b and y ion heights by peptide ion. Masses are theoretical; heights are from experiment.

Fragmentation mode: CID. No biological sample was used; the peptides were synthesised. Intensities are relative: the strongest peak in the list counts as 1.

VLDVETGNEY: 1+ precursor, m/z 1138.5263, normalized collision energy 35
<peaks>
[328.187,0.01] = b3
[425.167,0.01] = y3
[427.255,0.02] = b4
[482.188,0.02] = y4
[556.298,0.06] = b5
[583.236,0.29] = y5
[657.345,0.10] = b6
[712.278,0.21] = y6
[714.367,0.07] = b7
[811.347,0.32] = y7
[828.410,0.18] = b8
[926.374,0.04] = y8
[957.452,1.00] = b9
[1039.458,0.01] = y9
</peaks>

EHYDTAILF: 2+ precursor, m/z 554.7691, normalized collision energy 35
<peaks>
[166.086,0.12] = y1
[267.109,0.01] = b2
[273.103,0.01] = b4^2
[279.170,0.44] = y2
[392.254,0.02] = y3
[415.688,0.11] = b7^2
[430.172,0.01] = b3
[463.292,0.23] = y4
[472.230,1.00] = b8^2
[490.248,0.01] = y8^2
[564.339,0.01] = y5
[646.247,0.01] = b5
[679.366,0.01] = y6
[717.284,0.06] = b6
[830.368,0.97] = b7
[842.429,0.01] = y7
[943.452,0.52] = b8
[979.488,0.01] = y8
</peaks>

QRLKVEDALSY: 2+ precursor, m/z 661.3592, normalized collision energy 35
<peaks>
[269.113,0.42] = y2
[285.167,0.16] = b2
[313.211,0.01] = b5^2
[377.732,0.09] = b6^2
[382.197,0.10] = y3
[398.251,0.16] = b3
[435.246,0.28] = b7^2
[453.234,0.21] = y4
[462.737,0.05] = y8^2
[470.764,0.22] = b8^2
[526.346,0.47] = b4
[527.306,0.91] = b9^2
[568.261,0.04] = y5
[570.822,1.00] = b10^2
[597.330,0.09] = y10^2
[625.414,0.41] = b5
[697.304,0.07] = y6
[754.457,0.48] = b6
[796.372,0.06] = y7
[869.484,0.60] = b7
[924.467,0.08] = y8
[940.521,0.35] = b8
[1037.551,0.13] = y9
[1053.605,0.42] = b9
[1140.637,0.03] = b10
</peaks>

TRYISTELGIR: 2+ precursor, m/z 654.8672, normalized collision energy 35
<peaks>
[258.156,0.20] = b2
[288.203,0.04] = y2
[294.179,0.01] = y5^2
[311.171,0.04] = b5^2
[345.224,0.27] = y3
[388.219,0.04] = y7^2
[421.219,0.07] = b3
[426.217,0.03] = b7^2
[458.309,1.00] = y4
[511.269,0.03] = b9^2
[526.293,0.04] = y9^2
[534.303,0.10] = b4
[587.351,0.12] = y5
[621.336,0.17] = b5
[688.399,0.19] = y6
[722.383,0.07] = b6
[775.431,0.68] = y7
[851.426,0.83] = b7
[888.515,0.43] = y8
[964.510,0.20] = b8
[1021.531,0.32] = b9
[1051.578,0.94] = y9
[1134.615,0.31] = b10
[1207.679,0.01] = y10
</peaks>

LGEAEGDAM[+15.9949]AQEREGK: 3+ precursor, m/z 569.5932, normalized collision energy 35
<peaks>
[167.092,0.01] = y3^2
[171.113,0.09] = b2
[204.134,0.02] = y2
[245.143,0.01] = y4^2
[300.155,0.15] = b3
[309.664,0.01] = y5^2
[333.177,0.01] = y3
[371.193,0.12] = b4
[373.693,0.01] = y6^2
[409.212,0.03] = y7^2
[482.729,0.09] = y8^2
[489.278,0.02] = y4
[500.235,0.12] = b5
[518.248,0.29] = y9^2
[557.257,0.05] = b6
[575.761,0.06] = y10^2
[618.321,0.01] = y5
[668.794,0.63] = y12^2
[672.284,0.07] = b7
[687.801,0.01] = b13^2
[704.312,1.00] = y13^2
[743.321,0.04] = b8
[746.379,0.01] = y6
[752.323,0.13] = b14^2
[768.833,0.74] = y14^2
[780.833,0.02] = b15^2
[817.416,0.01] = y7
[890.356,0.01] = b9
[961.393,0.01] = b10
[964.452,0.01] = y8
[1035.489,0.01] = y9
[1089.452,0.01] = b11
[1150.516,0.01] = y10
[1207.537,0.01] = y11
[1218.494,0.01] = b12
[1336.580,0.01] = y12
[1374.595,0.01] = b13
</peaks>

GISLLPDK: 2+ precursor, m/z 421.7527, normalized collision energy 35
<peaks>
[147.113,0.01] = y1
[171.113,0.25] = b2
[258.145,0.06] = b3
[262.140,0.01] = y2
[293.184,0.01] = y5^2
[336.700,0.08] = y6^2
[359.193,0.18] = y3
[371.229,0.05] = b4
[393.242,0.01] = y7^2
[472.277,0.19] = y4
[484.313,0.14] = b5
[581.366,0.01] = b6
[585.361,0.10] = y5
[672.393,1.00] = y6
[696.393,0.01] = b7
[785.477,0.01] = y7
</peaks>

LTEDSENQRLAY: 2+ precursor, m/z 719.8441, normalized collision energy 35
<peaks>
[215.139,0.01] = b2
[253.118,0.06] = y2
[344.182,0.01] = b3
[366.202,0.03] = y3
[447.227,0.01] = y7^2
[459.209,0.06] = b4
[490.743,0.01] = y8^2
[522.303,0.19] = y4
[537.247,0.17] = b9^2
[546.241,0.03] = b5
[548.257,0.01] = y9^2
[593.789,0.31] = b10^2
[612.778,0.08] = y10^2
[629.307,1.00] = b11^2
[650.362,0.07] = y5
[663.302,0.04] = y11^2
[675.283,0.04] = b6
[764.405,0.14] = y6
[789.326,0.02] = b7
[893.448,0.06] = y7
[917.385,0.04] = b8
[980.480,0.11] = y8
[1073.486,0.12] = b9
[1095.506,0.09] = y9
[1186.570,0.15] = b10
[1224.549,0.06] = y10
[1257.607,0.04] = b11
[1325.597,0.01] = y11
</peaks>

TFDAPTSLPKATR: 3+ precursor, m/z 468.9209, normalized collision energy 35
<peaks>
[174.106,0.02] = y3^2
[175.119,0.03] = y1
[249.123,1.00] = b2
[276.167,0.01] = y2
[286.679,0.02] = y5^2
[343.221,0.01] = y6^2
[347.204,0.02] = y3
[364.150,0.27] = b3
[386.737,0.02] = y7^2
[435.187,0.29] = b4
[437.261,0.04] = y8^2
[475.299,0.01] = y4
[485.788,0.72] = y9^2
[521.306,0.68] = y10^2
[529.779,0.01] = b10^2
[532.240,0.03] = b5
[565.298,0.01] = b11^2
[572.352,0.08] = y5
[615.822,0.17] = b12^2
[633.288,0.01] = b6
[652.354,0.31] = y12^2
[685.436,0.01] = y6
[720.320,0.01] = b7
[772.468,0.01] = y7
[833.404,0.01] = b8
[873.515,0.01] = y8
[930.457,0.01] = b9
[970.568,0.01] = y9
</peaks>

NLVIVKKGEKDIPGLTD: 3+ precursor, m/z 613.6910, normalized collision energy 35
<peaks>
[228.134,0.08] = b2
[235.092,0.09] = y2
[327.203,0.13] = b3
[334.229,0.01] = b6^2
[348.177,0.01] = y3
[398.276,0.01] = b7^2
[426.787,0.01] = b8^2
[440.287,0.02] = b4
[491.308,0.01] = b9^2
[494.253,0.01] = y9^2
[502.251,0.10] = y5
[522.764,0.01] = y10^2
[539.355,0.02] = b5
[555.356,0.03] = b10^2
[586.812,0.02] = y11^2
[650.859,0.02] = y12^2
[667.450,0.01] = b6
[669.411,0.17] = b12^2
[700.393,0.07] = y13^2
[717.938,0.03] = b13^2
[746.448,0.06] = b14^2
[756.935,0.44] = y14^2
[795.545,0.02] = b7
[802.990,1.00] = b15^2
[806.469,0.79] = y15^2
[852.567,0.01] = b8
[853.514,0.20] = b16^2
[858.457,0.01] = y8
[863.011,0.01] = y16^2
[981.609,0.01] = b9
[987.499,0.01] = y9
[1044.521,0.01] = y10
[1109.704,0.01] = b10
[1172.616,0.01] = y11
[1224.731,0.01] = b11
[1337.815,0.01] = b12
</peaks>